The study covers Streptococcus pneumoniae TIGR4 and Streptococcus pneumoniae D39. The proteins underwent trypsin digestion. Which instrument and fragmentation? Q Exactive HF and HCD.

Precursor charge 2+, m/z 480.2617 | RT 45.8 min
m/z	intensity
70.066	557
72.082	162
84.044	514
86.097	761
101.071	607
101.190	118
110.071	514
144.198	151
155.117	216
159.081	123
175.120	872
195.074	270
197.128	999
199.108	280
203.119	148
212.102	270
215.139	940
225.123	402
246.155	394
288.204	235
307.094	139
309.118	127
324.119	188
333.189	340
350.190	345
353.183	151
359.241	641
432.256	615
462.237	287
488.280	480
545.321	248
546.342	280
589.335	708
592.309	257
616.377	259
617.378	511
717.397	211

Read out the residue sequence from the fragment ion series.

The precursor's neutral mass is 958.509 Da, given m/z 480.2617 and charge 2+.

y-ion ladder, read starting at the C-terminus, from H2O plus a proton (19.018):
y1 175.120: +156.102 = R
y2 246.155: +71.035 = A
y3 359.241: +113.086 = L/I
y4 488.280: +129.039 = E
y5 589.335: +101.055 = T
y6 717.397: +128.062 = Q
Remaining mass between the last y ion and MH+: 242.12 = perhaps E + L/I, or K + N, or N + Q (order unknown)

So far the sequence reads {242.12}QTELAR, with masses in place of the unread parts. I and L are not distinguished.

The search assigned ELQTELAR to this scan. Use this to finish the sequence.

242.12 = EL (calculated 242.127)
Whole peptide: calculated 958.508 Da, measured 958.509.

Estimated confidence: firm, 99%
Ion assignments:
175.120: y1 +R
246.155: y2 +A
359.241: y3 +L
488.280: y4 +E
589.335: y5 +T
717.397: y6 +Q
350.190: y6-H2O++
225.123: b2-H2O
353.183: b3-H2O
215.139: a2
84.044: imm. E-H2O
86.097: imm. L/I
101.071: imm. Q